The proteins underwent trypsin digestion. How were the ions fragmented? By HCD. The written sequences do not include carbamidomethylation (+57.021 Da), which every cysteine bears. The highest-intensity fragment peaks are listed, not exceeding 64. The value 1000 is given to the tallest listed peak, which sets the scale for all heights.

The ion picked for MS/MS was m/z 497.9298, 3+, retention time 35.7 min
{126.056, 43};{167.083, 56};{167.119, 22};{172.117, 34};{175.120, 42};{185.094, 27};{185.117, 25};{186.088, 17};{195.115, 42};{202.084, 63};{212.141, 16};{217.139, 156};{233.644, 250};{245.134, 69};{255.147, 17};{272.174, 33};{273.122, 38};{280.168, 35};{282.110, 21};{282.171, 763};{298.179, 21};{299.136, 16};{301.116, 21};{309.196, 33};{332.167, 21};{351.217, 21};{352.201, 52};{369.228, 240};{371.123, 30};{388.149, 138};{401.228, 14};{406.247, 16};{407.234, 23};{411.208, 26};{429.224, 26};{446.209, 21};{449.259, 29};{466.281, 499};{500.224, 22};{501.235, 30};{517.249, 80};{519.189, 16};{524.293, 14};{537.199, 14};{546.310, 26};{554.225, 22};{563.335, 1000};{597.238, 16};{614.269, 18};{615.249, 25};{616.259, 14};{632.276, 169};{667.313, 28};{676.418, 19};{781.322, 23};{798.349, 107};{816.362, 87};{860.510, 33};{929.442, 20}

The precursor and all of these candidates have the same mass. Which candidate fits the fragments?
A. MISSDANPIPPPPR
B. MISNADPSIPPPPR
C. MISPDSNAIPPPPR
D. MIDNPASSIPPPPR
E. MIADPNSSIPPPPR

Answer: B
Matched b and y fragment ions: 13 for A, 17 for B, 14 for C, 12 for D and 12 for E.

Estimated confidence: 0.99
Fragment matches:
167.083 int PS-H2O
167.119 int PP-CO
175.120 y1
185.094 int PS
185.117 y3++
186.088 int NA
195.115 int PP
202.084 int SN
217.139 a2
233.644 y4++
245.134 b2
255.147 y2-NH3
272.174 y2
273.122 int SNA
280.168 int PSI-H2O
282.171 y5++
298.179 int PSI
301.116 int NAD
332.167 b3
351.217 y3-H2O
352.201 y3-NH3
369.228 y3
388.149 int SNAD
446.209 b4
449.259 y4-NH3
466.281 y4
500.224 b5-NH3
517.249 b5
546.310 y5-NH3
563.335 y5
614.269 b6-H2O
615.249 b6-NH3
632.276 b6
676.418 y6
798.349 b8-H2O
816.362 b8
860.510 y8
929.442 b9